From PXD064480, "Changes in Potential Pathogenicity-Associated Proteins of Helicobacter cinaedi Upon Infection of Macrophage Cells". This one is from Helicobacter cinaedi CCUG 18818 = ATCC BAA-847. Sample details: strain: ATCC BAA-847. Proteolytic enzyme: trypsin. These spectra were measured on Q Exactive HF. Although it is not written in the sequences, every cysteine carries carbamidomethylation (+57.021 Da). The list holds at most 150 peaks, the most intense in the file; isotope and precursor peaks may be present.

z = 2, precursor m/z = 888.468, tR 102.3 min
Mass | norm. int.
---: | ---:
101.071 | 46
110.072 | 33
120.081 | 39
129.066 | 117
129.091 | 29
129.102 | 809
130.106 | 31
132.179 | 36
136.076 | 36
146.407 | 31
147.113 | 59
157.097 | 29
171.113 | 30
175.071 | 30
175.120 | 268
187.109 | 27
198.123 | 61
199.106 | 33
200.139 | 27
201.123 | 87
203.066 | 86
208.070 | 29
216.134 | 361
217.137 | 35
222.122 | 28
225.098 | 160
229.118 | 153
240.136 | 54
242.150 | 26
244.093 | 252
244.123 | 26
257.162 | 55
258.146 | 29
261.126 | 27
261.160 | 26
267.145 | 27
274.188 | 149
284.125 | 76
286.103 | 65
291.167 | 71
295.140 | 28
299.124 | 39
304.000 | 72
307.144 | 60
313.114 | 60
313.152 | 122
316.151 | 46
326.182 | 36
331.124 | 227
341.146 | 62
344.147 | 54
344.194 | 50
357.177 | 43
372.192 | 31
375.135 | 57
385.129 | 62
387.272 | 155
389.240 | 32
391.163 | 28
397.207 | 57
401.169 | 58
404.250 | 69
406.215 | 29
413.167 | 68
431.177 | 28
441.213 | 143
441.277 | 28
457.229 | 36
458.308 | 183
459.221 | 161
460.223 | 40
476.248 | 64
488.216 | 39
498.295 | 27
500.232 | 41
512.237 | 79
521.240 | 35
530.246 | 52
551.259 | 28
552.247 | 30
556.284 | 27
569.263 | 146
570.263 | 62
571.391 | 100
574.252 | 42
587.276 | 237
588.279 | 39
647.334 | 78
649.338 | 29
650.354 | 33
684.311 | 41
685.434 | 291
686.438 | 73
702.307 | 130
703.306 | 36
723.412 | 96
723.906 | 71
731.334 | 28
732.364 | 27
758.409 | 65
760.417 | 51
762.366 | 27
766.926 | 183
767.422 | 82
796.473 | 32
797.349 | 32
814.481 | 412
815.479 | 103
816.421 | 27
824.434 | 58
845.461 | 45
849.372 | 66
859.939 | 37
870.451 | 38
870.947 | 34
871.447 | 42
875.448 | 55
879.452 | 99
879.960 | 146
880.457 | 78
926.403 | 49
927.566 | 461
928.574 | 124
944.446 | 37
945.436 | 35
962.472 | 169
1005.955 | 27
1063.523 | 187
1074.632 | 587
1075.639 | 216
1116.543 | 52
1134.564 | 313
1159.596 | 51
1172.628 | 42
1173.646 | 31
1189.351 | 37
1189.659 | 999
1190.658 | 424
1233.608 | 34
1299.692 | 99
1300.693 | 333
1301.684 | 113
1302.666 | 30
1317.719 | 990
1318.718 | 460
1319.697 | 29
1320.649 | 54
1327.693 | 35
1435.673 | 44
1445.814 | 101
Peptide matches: {"GADSKQDFLENLAIVR": 0.99}
Modified residues: none
Elemental formula: C77H126N22O26
Theoretical neutral mass: 1774.9214 Da
Share of listed intensity explained: 66%
Backbone bonds with an ion: 14 of 15
Species: Helicobacter cinaedi
Precursor neutral mass: 1774.921 Da
Residues the ladder does not order: G1-A2
Peak annotations: 175.120 [y1], 274.188 [y2], 387.272 [y3], 458.308 [y4], 571.391 [y5], 685.434 [y6], 814.481 [y7], 927.566 [y8], 1074.632 [y9], 1189.659 [y10], 1317.719 [y11], 1445.814 [y12], 723.412 [y12²⁺], 766.926 [y13²⁺], 824.434 [y14²⁺], 129.066 [b2], 244.093 [b3], 331.124 [b4], 459.221 [b5], 587.276 [b6], 702.307 [b7], 849.372 [b8], 962.472 [b9], 257.162 [y2-NH3], 441.277 [y4-NH3], 796.473 [y7-H2O], 1172.628 [y10-NH3], 1299.692 [y11-H2O], 1300.693 [y11-NH3], 650.354 [y11-H2O²⁺], 758.409 [y13-NH3²⁺], 313.114 [b4-H2O], 441.213 [b5-H2O], 569.263 [b6-H2O], 944.446 [b9-H2O], 945.436 [b9-NH3], 101.071 [a2], 879.452 [precursor-H2O²⁺], 879.960 [precursor-NH3²⁺], 175.071 [internal DS-CO], 198.123 [internal SK-H2O], 203.066 [internal DS], 216.134 [internal SK], 261.160 [internal FL], 326.182 [internal SKQ-H2O], 344.194 [internal SKQ], 357.177 [internal LEN], 391.163 [internal QDF], 120.081 [immonium F], 217.137 [internal SK isotope], 460.223 [b5 isotope], 570.263 [b6-H2O isotope], 588.279 [b6 isotope], 686.438 [y6 isotope], 703.306 [b7 isotope], 767.422 [y13²⁺ isotope], 815.479 [y7 isotope], 880.457 [precursor-NH3²⁺ isotope], 928.574 [y8 isotope], 1075.639 [y9 isotope], 1190.658 [y10 isotope], 1318.718 [y11 isotope]
Further peaks fit a co-eluting peptide: IDIDSVATSDINEIGSK, charge 2, m/z 888.95; its peaks: 147.113 [y1], 229.118 [b2], 291.167 [y3], 404.250 [y4], 457.229 [b4], 647.334 [y6], 760.417 [y7], 875.448 [y8], 1063.523 [y10], 1134.564 [y11]